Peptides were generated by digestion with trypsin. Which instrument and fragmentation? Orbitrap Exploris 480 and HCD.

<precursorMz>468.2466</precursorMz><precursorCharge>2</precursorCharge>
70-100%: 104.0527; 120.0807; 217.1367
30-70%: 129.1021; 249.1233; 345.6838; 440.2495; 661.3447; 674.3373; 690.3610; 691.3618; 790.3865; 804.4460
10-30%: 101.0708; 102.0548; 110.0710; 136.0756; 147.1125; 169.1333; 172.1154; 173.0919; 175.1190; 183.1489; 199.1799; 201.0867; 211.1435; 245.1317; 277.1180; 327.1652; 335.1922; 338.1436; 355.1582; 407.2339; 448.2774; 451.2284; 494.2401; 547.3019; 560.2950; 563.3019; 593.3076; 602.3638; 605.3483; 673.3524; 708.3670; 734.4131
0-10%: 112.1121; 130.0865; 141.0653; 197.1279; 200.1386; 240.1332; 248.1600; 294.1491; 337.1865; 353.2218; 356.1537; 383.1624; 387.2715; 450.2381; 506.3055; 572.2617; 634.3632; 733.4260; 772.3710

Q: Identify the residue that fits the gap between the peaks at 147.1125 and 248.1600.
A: Difference 101.0475, in line with threonine (T) (residue mass 101.0477).

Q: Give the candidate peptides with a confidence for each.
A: MLQDLSTK
Confidence: 0.99
Next best: n/a

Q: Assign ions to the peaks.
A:
mz,ion
101.0708,Q immonium
104.0527,M immonium
129.1021,y1-H2O
130.0865,y1-NH3
147.1125,y1
217.1367,a2
245.1317,b2
248.1600,y2
335.1922,y3
448.2774,y4
563.3019,y5
673.3524,y6-H2O
674.3373,y6-NH3
691.3618,y6
804.4460,y7
Looks chimeric with: FENC[Carbamidomethyl]VIR, 2+, precursor 469.23. Ions: y1 175.1190, b2 277.1180, y3 387.2715, y4 547.3019, y5 661.3447, y6 790.3865